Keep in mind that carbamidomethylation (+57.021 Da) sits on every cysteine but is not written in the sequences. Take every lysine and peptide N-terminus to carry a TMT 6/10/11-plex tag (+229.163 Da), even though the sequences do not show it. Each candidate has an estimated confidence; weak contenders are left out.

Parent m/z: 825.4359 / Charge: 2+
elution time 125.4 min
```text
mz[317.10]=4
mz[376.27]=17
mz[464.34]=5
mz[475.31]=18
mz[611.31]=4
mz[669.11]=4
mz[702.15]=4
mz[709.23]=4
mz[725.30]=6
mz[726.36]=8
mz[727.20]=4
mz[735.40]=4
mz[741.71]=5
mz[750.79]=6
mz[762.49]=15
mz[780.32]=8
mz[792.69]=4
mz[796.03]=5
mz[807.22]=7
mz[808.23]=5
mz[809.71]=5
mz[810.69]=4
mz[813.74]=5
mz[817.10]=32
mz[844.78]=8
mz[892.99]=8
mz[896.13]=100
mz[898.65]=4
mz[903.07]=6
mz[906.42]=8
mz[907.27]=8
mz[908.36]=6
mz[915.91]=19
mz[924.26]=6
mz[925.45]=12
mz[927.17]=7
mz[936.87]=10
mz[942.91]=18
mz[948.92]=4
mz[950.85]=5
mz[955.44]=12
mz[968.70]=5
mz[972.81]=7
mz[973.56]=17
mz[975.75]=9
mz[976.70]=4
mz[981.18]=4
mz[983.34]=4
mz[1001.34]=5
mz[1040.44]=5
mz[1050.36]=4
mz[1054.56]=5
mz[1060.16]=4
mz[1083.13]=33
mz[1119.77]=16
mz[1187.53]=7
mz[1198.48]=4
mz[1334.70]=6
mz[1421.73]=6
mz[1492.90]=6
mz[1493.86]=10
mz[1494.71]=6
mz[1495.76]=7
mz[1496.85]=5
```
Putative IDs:
* SFFNAQFGSLFR	strong, 90%
Mods: only the fixed ones; Calculated mass: 1648.8565 Da; Matched intensity: 11%; Cleavages seen: 5 of 11; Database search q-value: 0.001; Species: Mus musculus; Precursor neutral mass: 1648.857 Da; Stretches of unproven order: A5-Q6, F7-R12
What each peak is: 317.10 (b1) | 464.34 (b2) | 611.31 (b3) | 725.30 (b4) | 726.36 (y6) | 727.20 (y6+i) | 906.42 (b6-H2O) | 907.27 (b6-NH3 or y8-H2O) | 925.45 (y8) | 1054.56 (b7-NH3) | 1198.48 (b9-NH3)

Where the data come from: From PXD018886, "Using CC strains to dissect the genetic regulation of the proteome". The sample was obtained from Mus musculus. The sample: material: liver; strain: Collaborative Cross inbred strains (mixed); mixed: 10 Collaborative Cross mice of both sexes plus pooled reference channel. Digestion of the proteins employed trypsin. The instrument was Orbitrap Fusion Lumos, and the fragmentation method was CID. Fragments were measured at unit resolution, so match them within 0.5 m/z.